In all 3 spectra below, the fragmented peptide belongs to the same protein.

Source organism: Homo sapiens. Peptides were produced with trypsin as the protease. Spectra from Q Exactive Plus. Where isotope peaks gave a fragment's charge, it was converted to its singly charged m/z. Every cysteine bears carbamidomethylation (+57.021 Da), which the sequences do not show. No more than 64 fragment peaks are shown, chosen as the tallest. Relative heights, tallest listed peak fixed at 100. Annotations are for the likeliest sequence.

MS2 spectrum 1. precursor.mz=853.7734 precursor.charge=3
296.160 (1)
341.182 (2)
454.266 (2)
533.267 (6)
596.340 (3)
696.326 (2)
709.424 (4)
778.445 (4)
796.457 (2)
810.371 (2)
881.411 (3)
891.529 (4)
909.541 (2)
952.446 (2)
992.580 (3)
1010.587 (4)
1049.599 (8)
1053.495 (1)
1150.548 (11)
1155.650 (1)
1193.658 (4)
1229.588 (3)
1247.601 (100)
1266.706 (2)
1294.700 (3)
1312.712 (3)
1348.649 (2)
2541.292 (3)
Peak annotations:
- y5, 533.267
- y6 +Y, 696.326
- y7 +N, 810.371
- y8 +A, 881.411
- y9 +A, 952.446
- y10 +T, 1053.495
- y11 +P, 1150.548
- y12 +P, 1247.601
- y13 +T, 1348.649
- b4, 341.182
- b5 +L, 454.266
- b7 +AA, 596.340
- b8 +L, 709.424
- b9 +S, 796.457
- b10 +L, 909.541
- b11 +T, 1010.587
- b15, 1312.712
- y12-H2O, 1229.588
- b9-H2O, 778.445
- b10-H2O, 891.529
- b11-H2O, 992.580
- b12-H2O, 1049.599
- b14-H2O, 1193.658
- b15-H2O, 1294.700
- int(TPP), 296.160
Suggested sequence: TPAALAALSLTGSGTPPTAANYPSSSR [firm, 99%]

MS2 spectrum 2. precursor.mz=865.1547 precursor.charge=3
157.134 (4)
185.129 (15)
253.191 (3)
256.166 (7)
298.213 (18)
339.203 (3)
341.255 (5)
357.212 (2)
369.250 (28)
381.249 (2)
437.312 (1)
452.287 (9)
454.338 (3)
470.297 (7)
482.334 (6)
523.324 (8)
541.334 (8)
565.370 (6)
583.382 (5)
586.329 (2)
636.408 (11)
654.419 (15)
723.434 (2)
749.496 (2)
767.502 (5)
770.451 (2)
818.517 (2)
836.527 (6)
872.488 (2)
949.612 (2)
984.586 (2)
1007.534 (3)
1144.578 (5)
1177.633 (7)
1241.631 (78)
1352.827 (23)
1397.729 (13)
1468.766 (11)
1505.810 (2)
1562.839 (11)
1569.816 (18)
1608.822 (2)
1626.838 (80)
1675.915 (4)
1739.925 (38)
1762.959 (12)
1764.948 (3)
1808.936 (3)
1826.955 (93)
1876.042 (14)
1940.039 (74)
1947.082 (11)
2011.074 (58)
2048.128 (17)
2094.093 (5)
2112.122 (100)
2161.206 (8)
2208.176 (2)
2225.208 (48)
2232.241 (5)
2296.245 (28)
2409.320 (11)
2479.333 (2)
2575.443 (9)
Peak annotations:
- y12, 1144.578
- y13 +P, 1241.631
- y14 +R, 1397.729
- y15 +A, 1468.766
- y16 +T, 1569.816
- y17 +G, 1626.838
- y18 +L, 1739.925
- y19 +S, 1826.955
- y20 +I, 1940.039
- y21 +A, 2011.074
- y22 +T, 2112.122
- y23 +L, 2225.208
- y24 +A, 2296.245
- y25 +L, 2409.320
- b2 +IA, 185.129
- b3 +L, 298.213
- b4 +A, 369.250
- b5 +L, 482.334
- b6 +T, 583.382
- b7 +A, 654.419
- b8 +I, 767.502
- b14, 1352.827
- y13-CH4SO, 1177.633
- y16-CH4SO, 1505.810
- y17-CH4SO, 1562.839
- y17-H2O, 1608.822
- y18-CH4SO, 1675.915
- y19-CH4SO, 1762.959
- y19-H2O, 1808.936
- y20-CH4SO, 1876.042
- y22-CH4SO, 2048.128
- y23-CH4SO, 2161.206
- y23-NH3, 2208.176
- y24-CH4SO, 2232.241
- b6-H2O, 565.370
- b7-H2O, 636.408
- b8-H2O, 749.496
- b9-H2O, 836.527
- b10-H2O, 949.612
- b20-H2O, 1947.082
- a2, 157.134
- a4, 341.255
- a5, 454.338
- int(ALA), 256.166
- int(ALTA), 357.212
Suggested sequence: IALALTAISLGTARPPPSM[+15.9949]SAAGLAAR [firm, 99%]

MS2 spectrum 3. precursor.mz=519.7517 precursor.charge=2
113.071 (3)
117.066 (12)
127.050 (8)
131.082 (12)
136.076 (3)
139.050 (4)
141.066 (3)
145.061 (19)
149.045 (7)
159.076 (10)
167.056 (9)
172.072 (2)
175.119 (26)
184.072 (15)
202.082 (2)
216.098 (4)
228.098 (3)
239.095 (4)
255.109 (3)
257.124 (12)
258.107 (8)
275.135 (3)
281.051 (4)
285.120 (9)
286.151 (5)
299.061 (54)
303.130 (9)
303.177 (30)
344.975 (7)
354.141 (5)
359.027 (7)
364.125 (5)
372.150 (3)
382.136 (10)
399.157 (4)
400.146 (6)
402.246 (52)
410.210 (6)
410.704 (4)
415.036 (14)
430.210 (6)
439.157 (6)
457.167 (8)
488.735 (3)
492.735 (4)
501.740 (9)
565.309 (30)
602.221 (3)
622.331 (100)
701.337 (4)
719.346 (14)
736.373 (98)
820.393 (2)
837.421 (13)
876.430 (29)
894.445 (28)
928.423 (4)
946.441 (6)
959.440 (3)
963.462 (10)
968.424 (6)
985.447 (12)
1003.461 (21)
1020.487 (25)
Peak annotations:
- y1 +R, 175.119
- y2 +Q, 303.177
- y3 +V, 402.246
- y4 +Y, 565.309
- y5 +G, 622.331
- y6 +N, 736.373
- y7 +T, 837.421
- y8 +G, 894.445
- b2 +GS, 145.061
- b3 +G, 202.082
- b4 +T, 303.130
- y2-NH3, 286.151
- y6-NH3, 719.346
- y7-NH3, 820.393
- y7-H2O^2, 410.210
- y7-NH3^2, 410.704
- y8-H2O, 876.430
- y9-H2O, 963.462
- b2-H2O, 127.050
- b3-H2O, 184.072
- b4-H2O, 285.120
- b5-NH3, 400.146
- b6-NH3, 457.167
- a2, 117.066
- a4, 275.135
- int(GT-CO), 131.082
- int(GT-H2O), 141.066
- int(GT), 159.076
- int(NG), 172.072
- int(TN), 216.098
- immonium Y, 136.076
Suggested sequence: GSGTNGYVQR [firm, 99%]

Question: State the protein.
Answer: Serine/arginine repetitive matrix protein 2 (SRRM2, Q9UQ35).